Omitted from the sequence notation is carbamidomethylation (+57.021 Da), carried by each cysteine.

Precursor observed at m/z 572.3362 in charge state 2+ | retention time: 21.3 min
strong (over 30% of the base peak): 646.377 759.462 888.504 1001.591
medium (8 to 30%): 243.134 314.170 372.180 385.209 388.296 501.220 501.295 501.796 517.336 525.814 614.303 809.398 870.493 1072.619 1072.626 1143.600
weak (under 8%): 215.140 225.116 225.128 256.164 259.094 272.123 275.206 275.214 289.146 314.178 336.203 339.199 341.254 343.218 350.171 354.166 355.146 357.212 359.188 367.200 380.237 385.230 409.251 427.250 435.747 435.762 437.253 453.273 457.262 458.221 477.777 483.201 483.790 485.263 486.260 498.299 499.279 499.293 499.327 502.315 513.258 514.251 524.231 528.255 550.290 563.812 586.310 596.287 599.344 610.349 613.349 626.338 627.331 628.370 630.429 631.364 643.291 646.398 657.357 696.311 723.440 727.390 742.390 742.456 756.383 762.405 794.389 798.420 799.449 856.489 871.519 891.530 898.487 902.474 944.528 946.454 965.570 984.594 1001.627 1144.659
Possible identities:
#1 AALELEELKK (99%)
PTMs: none
Chemical formula: C51H90N12O17
Monoisotopic mass: 1142.6547 Da
Precursor mass error: +2.8 ppm
Protein: Caldesmon 1 (Cald1, E9QA15)
Residues: 537-546
Taxon: Mus musculus
Measured neutral mass: 1142.658 Da
Specificity: one end was not made by the enzyme
Fragment ions:
ion	m/z
y2 +KK	275.206
y3 +L	388.296
y4 +E	517.336
y5 +E	646.377
y6 +L	759.462
y6^2	380.237
y7 +E	888.504
y8 +L	1001.591
y8^2	501.295
y9 +A	1072.626
b3 +AAL	256.164
b4 +E	385.209
b5 +L	498.299
b6 +E	627.331
b7 +E	756.383
b9^2 +LK	499.279
y4-H2O	499.327
y5-H2O	628.370
y7-H2O	870.493
y7-H2O^2	435.747
b4-H2O	367.200
a4	357.212
a6	599.344
prec-NH3^2	563.812
LE-CO internal	215.140
LE internal	243.134
EE internal	259.094
ALE internal	314.170
ELE-H2O internal	354.166
ELE internal	372.180
LELE internal	485.263
ELEE internal	501.220
y8^2 M+1	501.796

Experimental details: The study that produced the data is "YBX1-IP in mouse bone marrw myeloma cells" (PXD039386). The sample was prepared from Mus musculus. Sample conditions: material: bone marrow myeloma cells; treatment: immunoprecipitation with anti-YBX1 antibody; extract: YBX1 immunoprecipitate, in-gel trypsin digest. The peptides come from proteins digested with trypsin. Precursors were fragmented using CID; instrument: Q Exactive HF.